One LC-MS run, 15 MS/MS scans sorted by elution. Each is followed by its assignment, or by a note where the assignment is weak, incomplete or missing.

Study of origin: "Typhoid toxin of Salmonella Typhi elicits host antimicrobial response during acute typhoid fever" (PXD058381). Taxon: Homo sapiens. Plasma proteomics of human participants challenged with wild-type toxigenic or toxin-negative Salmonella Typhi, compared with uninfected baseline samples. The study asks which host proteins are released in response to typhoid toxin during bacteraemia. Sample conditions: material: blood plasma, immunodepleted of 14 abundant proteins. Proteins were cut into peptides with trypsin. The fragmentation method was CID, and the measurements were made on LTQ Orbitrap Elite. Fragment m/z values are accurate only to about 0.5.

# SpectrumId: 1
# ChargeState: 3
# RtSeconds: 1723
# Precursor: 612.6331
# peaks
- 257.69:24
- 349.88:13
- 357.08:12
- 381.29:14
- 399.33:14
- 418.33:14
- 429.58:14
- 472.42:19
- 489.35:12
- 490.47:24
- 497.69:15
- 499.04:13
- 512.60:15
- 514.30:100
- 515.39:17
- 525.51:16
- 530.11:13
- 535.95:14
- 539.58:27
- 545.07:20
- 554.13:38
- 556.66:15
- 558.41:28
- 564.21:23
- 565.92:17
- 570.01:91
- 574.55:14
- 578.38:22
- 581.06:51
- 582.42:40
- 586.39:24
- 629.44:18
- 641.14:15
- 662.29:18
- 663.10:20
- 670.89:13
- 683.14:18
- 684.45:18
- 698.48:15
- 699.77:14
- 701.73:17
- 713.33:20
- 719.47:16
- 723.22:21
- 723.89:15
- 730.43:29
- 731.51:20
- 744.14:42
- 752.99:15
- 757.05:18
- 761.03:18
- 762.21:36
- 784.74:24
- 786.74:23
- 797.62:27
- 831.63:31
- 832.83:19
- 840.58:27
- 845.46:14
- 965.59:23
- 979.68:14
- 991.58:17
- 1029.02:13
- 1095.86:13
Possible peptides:
* ELRPW[Oxidation]C[Carbamidomethyl]FTTDPNKR [80%]
* ELRP[Oxidation]WC[Carbamidomethyl]FTTDPNKR [10%]
Assignments, taking the likeliest candidate: y4 514.30, y5 629.44, y6 730.43, y9²⁺ 570.01, y10²⁺ 670.89, y11²⁺ 719.47, y12²⁺ 797.62, b5 698.48, b5²⁺ 349.88, b8²⁺ 554.13, b3-H2O 381.29, b3 or y3-H2O 399.33, b13²⁺ or y7 831.63, y4 isotope 515.39

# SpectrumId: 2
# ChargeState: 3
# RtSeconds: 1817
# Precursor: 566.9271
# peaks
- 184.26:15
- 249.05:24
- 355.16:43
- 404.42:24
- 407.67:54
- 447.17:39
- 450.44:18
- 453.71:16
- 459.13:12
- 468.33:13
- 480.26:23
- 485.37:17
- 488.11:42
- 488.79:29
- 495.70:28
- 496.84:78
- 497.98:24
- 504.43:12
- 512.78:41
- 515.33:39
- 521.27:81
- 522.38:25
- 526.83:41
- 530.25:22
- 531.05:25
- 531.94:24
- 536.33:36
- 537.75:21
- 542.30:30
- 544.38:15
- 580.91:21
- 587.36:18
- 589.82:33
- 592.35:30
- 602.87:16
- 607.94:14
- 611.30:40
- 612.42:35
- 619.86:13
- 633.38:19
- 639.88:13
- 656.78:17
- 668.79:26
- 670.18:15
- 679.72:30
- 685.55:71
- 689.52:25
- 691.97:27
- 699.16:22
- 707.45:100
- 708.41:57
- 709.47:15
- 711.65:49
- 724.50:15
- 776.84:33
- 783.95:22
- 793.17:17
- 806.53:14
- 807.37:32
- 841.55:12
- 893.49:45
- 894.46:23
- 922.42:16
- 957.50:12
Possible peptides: no confident match

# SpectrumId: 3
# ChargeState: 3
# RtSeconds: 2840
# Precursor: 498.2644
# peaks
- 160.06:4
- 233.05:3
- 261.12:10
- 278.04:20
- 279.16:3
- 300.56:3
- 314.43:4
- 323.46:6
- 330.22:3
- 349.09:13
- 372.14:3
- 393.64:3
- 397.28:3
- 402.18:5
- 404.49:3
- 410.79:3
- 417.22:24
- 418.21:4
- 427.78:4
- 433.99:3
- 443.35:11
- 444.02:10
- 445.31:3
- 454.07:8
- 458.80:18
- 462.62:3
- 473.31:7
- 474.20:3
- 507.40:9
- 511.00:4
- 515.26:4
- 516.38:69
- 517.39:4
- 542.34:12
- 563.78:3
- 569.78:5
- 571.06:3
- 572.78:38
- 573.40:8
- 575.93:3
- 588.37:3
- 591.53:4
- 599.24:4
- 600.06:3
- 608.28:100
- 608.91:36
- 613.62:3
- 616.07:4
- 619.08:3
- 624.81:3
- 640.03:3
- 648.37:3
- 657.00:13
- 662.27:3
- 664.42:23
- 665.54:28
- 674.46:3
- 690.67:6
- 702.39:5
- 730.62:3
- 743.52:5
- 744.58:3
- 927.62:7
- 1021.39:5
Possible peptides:
* YNALDLTNN[Deamidated]GKLR [98%]
Mods: deamidation on N9
Assignments: y4 473.31, y5 588.37, y6 702.39, y7²⁺ 402.18, y8²⁺ 458.80, y9²⁺ 516.38, y10²⁺ 572.78, y11²⁺ 608.28, y12²⁺ 665.54, b2 278.04, b3 349.09, y9-H2O²⁺ 507.40, b2-NH3 261.12, y12³⁺ or b8-H2O²⁺ 444.02, y4 isotope 474.20

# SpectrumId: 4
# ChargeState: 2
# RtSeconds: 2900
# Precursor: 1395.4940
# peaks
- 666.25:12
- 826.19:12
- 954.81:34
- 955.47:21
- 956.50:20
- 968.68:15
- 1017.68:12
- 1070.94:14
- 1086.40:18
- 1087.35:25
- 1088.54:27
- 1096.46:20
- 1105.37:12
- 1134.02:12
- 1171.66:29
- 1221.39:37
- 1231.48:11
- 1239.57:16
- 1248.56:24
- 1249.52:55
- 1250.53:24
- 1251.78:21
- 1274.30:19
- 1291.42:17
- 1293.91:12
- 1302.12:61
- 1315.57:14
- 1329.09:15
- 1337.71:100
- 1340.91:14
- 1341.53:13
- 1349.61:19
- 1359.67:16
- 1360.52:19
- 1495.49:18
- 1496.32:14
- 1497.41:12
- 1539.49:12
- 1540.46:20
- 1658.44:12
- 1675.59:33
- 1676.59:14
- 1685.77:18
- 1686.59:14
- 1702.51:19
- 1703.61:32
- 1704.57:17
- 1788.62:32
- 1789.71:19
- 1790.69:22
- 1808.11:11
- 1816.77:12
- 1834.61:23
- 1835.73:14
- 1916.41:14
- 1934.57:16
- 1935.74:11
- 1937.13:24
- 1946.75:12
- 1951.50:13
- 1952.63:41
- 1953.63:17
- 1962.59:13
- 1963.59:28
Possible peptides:
* DATC[Carbamidomethyl]NC[Carbamidomethyl]DYNC[Carbamidomethyl]Q[Deamidated]HYMEC[Carbamidomethyl]C[Carbamidomethyl]PDFK via the M+1 peak [85%]
Mods: carbamidomethylation on C4, carbamidomethylation on C6, carbamidomethylation on C10, deamidation on Q11, carbamidomethylation on C16 and carbamidomethylation on C17
Assignments: y5 666.25, y6 826.19, y7 955.47, y8 1086.40, y9 1249.52, y12 1675.59, y14 1952.63, y17²⁺ 1171.66, y19²⁺ 1302.12, y20²⁺ 1337.71, b10 1274.30, b12 1540.46, b13 1703.61, b14 1834.61, b15 1963.59, b19²⁺ 1248.56, y9-H2O 1231.48, b9-H2O 1096.46, b15-NH3 1946.75, y9 isotope 1250.53, y12 isotope 1676.59, b13 isotope 1704.57, b14 isotope 1835.73, y14 isotope 1953.63

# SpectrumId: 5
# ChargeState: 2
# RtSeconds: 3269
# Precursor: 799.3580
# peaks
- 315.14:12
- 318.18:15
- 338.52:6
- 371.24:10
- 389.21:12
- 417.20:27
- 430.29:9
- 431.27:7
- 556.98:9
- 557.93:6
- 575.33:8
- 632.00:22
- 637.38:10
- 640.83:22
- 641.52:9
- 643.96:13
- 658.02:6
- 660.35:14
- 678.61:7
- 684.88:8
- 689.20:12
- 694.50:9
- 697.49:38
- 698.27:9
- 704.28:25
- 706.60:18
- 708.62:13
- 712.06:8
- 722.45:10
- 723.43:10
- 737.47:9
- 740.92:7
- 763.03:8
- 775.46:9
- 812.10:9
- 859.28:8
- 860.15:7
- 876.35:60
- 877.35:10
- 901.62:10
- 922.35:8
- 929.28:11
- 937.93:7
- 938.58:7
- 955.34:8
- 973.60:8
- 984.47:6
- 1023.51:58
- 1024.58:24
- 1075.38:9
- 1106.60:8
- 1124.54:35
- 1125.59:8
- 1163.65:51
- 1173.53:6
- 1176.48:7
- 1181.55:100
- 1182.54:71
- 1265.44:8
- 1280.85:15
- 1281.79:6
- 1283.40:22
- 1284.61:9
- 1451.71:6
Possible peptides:
* ADMVGTFTDTEDPAK [99%]
Mods: none
Specificity: one end was not made by the enzyme
Assignments: y3 315.14, y4 430.29, y6 660.35, y7 775.46, y8 876.35, y9 1023.51, y10 1124.54, y11 1181.55, y12²⁺ 640.83, y13²⁺ 706.60, b3 318.18, b4 417.20, b6 575.33, b7 722.45, b9 938.58, b12 1283.40, b14 1451.71, y10-H2O 1106.60, y12-H2O²⁺ 632.00, y13-H2O²⁺ 697.49, b7-H2O 704.28, b12-H2O 1265.44, a4 389.21, y8 isotope 877.35, y9 isotope 1024.58, y10 isotope 1125.59, y11 isotope 1182.54

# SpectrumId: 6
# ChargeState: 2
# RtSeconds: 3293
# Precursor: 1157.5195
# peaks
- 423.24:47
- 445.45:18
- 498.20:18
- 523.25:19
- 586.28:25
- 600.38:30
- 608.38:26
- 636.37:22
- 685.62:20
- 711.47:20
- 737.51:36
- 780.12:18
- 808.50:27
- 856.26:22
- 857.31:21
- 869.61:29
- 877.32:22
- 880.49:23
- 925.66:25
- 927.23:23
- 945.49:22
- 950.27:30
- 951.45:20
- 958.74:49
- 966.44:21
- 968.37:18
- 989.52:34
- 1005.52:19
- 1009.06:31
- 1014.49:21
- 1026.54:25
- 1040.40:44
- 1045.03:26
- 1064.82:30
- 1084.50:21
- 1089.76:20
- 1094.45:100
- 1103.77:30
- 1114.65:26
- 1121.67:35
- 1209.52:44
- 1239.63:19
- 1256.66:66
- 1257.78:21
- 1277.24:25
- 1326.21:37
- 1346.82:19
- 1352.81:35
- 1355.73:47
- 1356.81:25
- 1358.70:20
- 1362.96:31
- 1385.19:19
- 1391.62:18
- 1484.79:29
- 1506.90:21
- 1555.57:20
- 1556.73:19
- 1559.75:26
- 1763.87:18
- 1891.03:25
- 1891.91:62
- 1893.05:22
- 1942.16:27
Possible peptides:
* LLATLC[Carbamidomethyl]SAEVC[Carbamidomethyl]QC[Carbamidomethyl]AEGKC[Trioxidation]PR [85%]
Mods: carbamidomethylation on C6, carbamidomethylation on C11, carbamidomethylation on C13 and trioxidation on C18
Assignments: y3 423.24, y5 608.38, y6 737.51, y7 808.50, y10 1256.66, y11 1355.73, y12 1484.79, y16²⁺ 958.74, y17²⁺ 1009.06, b12 1346.82, b13 1506.90, b16 1763.87, b17 1891.91, y10-NH3 1239.63, b14-H2O 1559.75, y10 isotope 1257.78, y11 isotope 1356.81, b17 isotope 1893.05

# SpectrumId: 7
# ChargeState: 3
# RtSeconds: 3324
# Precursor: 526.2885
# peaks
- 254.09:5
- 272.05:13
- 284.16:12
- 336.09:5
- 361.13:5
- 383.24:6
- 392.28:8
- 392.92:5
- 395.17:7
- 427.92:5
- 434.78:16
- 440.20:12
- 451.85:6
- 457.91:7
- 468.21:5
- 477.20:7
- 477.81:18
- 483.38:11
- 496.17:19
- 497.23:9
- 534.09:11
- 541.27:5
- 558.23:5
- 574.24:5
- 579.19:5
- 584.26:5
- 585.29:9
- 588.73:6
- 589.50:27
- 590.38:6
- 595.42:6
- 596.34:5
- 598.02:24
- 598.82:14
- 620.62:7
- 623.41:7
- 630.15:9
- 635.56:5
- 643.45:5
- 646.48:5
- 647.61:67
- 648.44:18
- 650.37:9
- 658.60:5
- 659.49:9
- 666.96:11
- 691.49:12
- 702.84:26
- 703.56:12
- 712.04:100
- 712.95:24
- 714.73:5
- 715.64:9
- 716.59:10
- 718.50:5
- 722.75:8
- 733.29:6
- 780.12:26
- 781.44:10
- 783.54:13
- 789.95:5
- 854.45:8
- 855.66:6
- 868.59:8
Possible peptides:
* GPEVQLVAHSPW[Oxidation]LK [60%]
* GPEVQLVAHSP[Oxidation]WLK [5%]
* GPEVQLVAH[Oxidation]SPWLK [5%]
Assignments, taking the likeliest candidate: y5 646.48, y6 783.54, y7 854.45, y7²⁺ 427.92, y9²⁺ 534.09, y10²⁺ 598.02, y11²⁺ 647.61, y12²⁺ 712.04, b3 284.16, b4 383.24, b12²⁺ 659.49, y4-H2O 541.27, b12-H2O²⁺ 650.37

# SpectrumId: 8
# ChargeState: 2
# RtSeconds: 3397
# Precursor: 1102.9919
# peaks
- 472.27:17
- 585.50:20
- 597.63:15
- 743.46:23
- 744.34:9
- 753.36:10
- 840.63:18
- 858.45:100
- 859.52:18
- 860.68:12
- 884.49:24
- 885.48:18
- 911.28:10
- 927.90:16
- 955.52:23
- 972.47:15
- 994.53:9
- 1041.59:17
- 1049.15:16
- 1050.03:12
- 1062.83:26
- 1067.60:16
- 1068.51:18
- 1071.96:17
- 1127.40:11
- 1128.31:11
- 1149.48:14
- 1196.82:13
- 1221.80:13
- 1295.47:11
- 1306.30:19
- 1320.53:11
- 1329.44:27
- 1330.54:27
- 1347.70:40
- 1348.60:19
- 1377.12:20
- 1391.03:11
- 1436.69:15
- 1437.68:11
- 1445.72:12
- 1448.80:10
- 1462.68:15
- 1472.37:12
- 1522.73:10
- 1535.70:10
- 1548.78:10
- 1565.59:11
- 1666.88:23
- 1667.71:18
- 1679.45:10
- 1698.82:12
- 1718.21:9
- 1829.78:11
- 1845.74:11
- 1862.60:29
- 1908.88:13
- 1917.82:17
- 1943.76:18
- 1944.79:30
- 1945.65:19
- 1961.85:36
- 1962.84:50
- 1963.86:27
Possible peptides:
* KC[Carbamidomethyl]SYTEDAQC[Trioxidation]IDGTIEVPK [85%]
Mods: carbamidomethylation on C2 and trioxidation on C10
Assignments: y4 472.27, y5 585.50, y7 743.46, y8 858.45, y13 1436.69, y14 1565.59, y15 1666.88, y16 1829.78, b7 884.49, b8 955.52, b11 1347.70, b12 1462.68, b17 1961.85, y8-H2O 840.63, y14-NH3 1548.78, b11-NH3 1330.54, b12-NH3 1445.72, b16-NH3 1845.74, b17-NH3 1944.79, y7 isotope 744.34, y8 isotope 859.52, b7 isotope 885.48, b11 isotope 1348.60, y13 isotope 1437.68, y15 isotope 1667.71, b17-NH3 isotope 1945.65, b17 isotope 1962.84

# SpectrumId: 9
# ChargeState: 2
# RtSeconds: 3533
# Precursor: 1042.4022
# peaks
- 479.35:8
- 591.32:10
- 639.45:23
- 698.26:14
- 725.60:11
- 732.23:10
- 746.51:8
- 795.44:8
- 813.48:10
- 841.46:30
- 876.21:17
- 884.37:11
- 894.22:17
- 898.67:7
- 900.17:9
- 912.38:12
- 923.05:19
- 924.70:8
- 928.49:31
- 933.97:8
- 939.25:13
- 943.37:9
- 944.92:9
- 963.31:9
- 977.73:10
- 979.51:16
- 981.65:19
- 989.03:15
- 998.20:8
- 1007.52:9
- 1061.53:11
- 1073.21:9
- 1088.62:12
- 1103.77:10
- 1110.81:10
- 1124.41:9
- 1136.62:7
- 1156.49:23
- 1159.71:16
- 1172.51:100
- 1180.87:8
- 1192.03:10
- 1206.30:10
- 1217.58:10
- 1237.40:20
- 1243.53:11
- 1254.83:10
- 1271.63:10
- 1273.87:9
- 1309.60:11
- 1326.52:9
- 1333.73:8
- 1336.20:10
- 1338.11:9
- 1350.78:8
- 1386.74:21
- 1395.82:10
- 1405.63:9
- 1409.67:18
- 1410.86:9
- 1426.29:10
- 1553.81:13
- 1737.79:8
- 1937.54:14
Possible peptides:
* SLGEC[Trioxidation]C[Carbamidomethyl]DVEDSTTC[Carbamidomethyl]FNAK [35%]
Assignments: y4 479.35, y5 639.45, y7 841.46, y8 928.49, y10 1172.51, y11 1271.63, y12 1386.74, b6 698.26, b8 912.38, b10 1156.49, b11 1243.53, b7-H2O 795.44, b12-H2O 1326.52, a8 884.37

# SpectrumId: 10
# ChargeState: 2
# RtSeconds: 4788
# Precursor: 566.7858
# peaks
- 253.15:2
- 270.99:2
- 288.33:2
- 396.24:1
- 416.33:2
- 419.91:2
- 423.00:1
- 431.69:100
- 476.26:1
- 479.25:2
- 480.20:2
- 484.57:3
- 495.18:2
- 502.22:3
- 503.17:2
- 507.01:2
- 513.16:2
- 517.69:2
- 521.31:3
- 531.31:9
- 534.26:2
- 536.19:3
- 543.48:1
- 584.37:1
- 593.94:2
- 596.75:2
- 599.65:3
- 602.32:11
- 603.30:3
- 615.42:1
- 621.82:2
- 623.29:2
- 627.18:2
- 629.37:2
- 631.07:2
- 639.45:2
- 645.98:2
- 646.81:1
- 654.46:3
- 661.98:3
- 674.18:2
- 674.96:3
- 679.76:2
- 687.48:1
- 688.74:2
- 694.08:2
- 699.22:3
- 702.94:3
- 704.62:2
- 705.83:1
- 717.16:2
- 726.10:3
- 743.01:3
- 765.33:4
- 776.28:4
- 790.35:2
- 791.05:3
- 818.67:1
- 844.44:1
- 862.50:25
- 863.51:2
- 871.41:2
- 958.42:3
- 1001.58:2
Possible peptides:
* [Formyl]-LEPYADQLR [85%]
Mods: formylation on the N-terminus
Assignments: y2 288.33, y3 416.33, y4 531.31, y6 765.33, y7 862.50, y7²⁺ 431.69, b8 958.42, b2-H2O 253.15, b6-H2O 699.22, y5 or b5 602.32, y7 isotope 863.51

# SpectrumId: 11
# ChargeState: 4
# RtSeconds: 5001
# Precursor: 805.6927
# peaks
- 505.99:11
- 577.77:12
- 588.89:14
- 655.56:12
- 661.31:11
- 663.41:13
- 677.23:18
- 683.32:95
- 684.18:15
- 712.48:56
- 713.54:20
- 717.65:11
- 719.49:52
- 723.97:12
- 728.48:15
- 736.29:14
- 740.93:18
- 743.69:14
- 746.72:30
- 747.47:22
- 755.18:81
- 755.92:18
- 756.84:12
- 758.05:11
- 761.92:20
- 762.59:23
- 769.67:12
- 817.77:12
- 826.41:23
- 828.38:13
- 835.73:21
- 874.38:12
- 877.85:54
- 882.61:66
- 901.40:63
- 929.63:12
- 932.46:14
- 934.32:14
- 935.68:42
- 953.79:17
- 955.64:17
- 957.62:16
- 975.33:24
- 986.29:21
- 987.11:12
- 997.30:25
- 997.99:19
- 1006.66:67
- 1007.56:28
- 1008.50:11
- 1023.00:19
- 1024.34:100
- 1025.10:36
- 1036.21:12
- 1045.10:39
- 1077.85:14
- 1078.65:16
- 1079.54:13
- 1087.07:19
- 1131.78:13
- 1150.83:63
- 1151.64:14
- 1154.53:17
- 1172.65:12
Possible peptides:
* ETWTANVGKGQPSVLQVVNLPIVERPVC[Carbamidomethyl]K via the M+1 peak [90%]
Mods: carbamidomethylation on C28
Assignments: y12²⁺ 712.48, y15²⁺ 882.61, y18²⁺ 1024.34, y18³⁺ 683.32, y24³⁺ 877.85, y25³⁺ 901.40, b11 1172.65, b14²⁺ 728.48, b11-H2O 1154.53, b14-H2O²⁺ 719.49

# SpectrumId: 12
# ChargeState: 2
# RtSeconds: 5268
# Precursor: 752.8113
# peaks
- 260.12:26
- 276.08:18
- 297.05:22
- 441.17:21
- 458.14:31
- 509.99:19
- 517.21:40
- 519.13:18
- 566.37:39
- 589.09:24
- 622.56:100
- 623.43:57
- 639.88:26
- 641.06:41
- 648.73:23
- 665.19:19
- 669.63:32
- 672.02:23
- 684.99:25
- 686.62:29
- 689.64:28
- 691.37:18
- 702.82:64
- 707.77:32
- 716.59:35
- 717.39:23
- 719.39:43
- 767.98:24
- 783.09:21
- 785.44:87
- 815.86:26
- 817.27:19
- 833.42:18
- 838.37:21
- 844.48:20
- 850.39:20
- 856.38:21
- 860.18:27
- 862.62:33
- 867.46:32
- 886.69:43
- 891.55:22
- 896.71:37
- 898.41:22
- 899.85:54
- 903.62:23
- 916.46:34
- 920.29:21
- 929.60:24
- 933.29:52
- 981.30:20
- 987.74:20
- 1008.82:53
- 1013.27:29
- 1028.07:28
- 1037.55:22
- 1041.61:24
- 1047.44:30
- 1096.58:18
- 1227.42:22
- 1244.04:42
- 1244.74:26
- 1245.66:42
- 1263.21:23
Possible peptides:
* [Formyl]-LSNDMMGSYAEMK [35%]
Assignments: y5 641.06, y7 785.44, y8 916.46, y9 1047.44, b4 458.14, b5 589.09, b11 1227.42, y2-H2O 260.12, y8-H2O 898.41, b4-NH3 441.17

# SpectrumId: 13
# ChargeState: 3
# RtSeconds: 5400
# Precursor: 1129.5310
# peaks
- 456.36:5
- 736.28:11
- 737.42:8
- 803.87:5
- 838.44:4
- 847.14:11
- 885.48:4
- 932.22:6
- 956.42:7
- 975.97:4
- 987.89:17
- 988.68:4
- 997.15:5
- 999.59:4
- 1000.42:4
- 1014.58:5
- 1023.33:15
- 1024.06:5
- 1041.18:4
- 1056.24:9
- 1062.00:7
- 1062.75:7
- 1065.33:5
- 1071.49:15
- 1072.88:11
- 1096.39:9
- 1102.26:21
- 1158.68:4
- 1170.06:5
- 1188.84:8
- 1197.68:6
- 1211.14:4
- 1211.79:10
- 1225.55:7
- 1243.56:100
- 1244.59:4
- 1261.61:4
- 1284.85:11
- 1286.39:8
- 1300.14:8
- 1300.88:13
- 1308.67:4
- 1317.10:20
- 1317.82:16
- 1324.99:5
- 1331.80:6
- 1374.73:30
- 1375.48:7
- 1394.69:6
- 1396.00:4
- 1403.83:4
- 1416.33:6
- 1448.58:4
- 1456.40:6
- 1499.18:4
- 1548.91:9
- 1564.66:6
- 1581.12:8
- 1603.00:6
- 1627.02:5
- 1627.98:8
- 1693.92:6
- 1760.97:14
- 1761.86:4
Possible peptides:
* QPYSYDFPEDVAPALGTSFSHM[Oxidation]LGATN[Deamidated]PTQK [45%]
* QPYSYDFPEDVAPALGTSFSHM[Oxidation]LGATNPTQ[Deamidated]K [15%]
* QPYSYDFPEDVAPALGTSFSHM[Oxidation]LGATNPTQK via the M+1 peak [5%]
Assignments, taking the likeliest candidate: y19²⁺ 987.89, y20²⁺ 1023.33, y21²⁺ 1072.88, y24²⁺ 1243.56, y25²⁺ 1317.10, y26²⁺ 1374.73, y27²⁺ 1456.40, b6-H2O 736.28, b10-NH3 1225.55, b12-H2O 1394.69, y16²⁺ or b15²⁺ 847.14

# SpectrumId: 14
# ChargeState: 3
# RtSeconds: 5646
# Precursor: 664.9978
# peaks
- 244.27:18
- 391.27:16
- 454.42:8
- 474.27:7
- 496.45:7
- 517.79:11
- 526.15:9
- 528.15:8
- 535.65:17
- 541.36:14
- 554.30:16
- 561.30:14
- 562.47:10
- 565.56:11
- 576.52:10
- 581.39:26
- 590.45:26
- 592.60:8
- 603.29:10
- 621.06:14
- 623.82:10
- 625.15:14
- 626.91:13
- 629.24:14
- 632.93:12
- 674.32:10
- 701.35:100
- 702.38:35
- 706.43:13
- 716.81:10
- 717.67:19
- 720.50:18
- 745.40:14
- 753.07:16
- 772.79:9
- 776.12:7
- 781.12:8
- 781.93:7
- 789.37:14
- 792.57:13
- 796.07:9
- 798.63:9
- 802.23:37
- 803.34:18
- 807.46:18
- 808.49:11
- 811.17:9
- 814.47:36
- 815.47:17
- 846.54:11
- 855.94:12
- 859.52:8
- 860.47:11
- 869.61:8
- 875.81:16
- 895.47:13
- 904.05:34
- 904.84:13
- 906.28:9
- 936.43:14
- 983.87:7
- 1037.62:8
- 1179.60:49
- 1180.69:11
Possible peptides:
* [Formyl]-VQEAHLTEDQIFYFPK [85%]
Mods: formylation on the N-terminus
Assignments: y2 244.27, y3 391.27, y4 554.30, y5 701.35, y6 814.47, y14²⁺ 869.61, b6 706.43, b7 807.46, b8 936.43, b10 1179.60, b10²⁺ 590.45, b12²⁺ 720.50, b13²⁺ 802.23, y13-H2O²⁺ 796.07, b7-H2O 789.37, b10-H2O²⁺ 581.39, y5 isotope 702.38, b7 isotope 808.49, y6 isotope 815.47, b10 isotope 1180.69

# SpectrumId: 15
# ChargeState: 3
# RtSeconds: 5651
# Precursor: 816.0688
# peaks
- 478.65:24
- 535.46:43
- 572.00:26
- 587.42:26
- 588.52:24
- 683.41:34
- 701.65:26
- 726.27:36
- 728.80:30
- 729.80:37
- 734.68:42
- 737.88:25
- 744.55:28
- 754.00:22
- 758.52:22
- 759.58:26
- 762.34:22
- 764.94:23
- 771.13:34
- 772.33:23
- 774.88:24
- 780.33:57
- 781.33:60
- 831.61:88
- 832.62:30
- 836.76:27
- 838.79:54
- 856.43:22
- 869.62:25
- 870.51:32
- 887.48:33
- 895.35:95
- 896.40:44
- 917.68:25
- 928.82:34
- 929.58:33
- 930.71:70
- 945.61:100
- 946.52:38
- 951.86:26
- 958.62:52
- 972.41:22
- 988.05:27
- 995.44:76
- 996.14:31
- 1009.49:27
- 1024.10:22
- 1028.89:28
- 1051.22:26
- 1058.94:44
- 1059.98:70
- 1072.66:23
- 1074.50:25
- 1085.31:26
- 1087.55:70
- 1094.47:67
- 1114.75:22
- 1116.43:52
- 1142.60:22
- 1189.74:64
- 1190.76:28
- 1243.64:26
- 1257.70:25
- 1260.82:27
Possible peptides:
* VSN[Ammonia-loss]GAGTMSVSLVADENPFAQGALK [30%]
Assignments: y6 587.42, y7 734.68, y8 831.61, y9 945.61, y11 1189.74, y12 1260.82, y15²⁺ 780.33, b10 887.48, b12 1087.55, b14 1257.70, b19²⁺ 930.71, b22²⁺ 1058.94, b23²⁺ 1094.47, b8-H2O 683.41, b10-NH3 870.51, b12-H2O²⁺ 535.46, b23-H2O²⁺ 1085.31, y8 isotope 832.62, y9 isotope 946.52, y11 isotope 1190.76